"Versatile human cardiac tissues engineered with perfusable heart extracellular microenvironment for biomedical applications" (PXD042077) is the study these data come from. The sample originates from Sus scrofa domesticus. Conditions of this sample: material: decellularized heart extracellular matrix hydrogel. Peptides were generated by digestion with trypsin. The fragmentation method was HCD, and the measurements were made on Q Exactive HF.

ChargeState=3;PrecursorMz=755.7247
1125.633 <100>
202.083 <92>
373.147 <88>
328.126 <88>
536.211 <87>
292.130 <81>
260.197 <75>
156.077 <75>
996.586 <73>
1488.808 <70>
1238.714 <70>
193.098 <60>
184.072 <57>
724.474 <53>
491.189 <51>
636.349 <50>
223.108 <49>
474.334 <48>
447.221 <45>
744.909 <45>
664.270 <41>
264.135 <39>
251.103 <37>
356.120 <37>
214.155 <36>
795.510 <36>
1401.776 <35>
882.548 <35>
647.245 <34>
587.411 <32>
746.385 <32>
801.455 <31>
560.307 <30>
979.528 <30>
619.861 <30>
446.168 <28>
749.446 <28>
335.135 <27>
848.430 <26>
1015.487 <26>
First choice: [+57.0215]-SGGNYQISYLENSAHLTILK (0.70)
Neutral mass: 2264.152 Da
Fragment annotation:
b2-18: 184.072
b2: 202.083
SY-28 internal: 223.108
SY internal: 251.103
y2: 260.197
YQ-28 internal: 264.135
YQ internal: 292.130
GNY internal: 335.135
b4-17: 356.120
b4: 373.147
y4: 474.334
b5: 536.211
y5: 587.411
y11^2: 619.861
b6-17: 647.245
b6: 664.270
y6: 724.474
y13^2: 744.909
y7: 795.510
y14^2: 801.455
y8: 882.548
y9: 996.586
y10: 1125.633
y11: 1238.714
y12: 1401.776
y13: 1488.808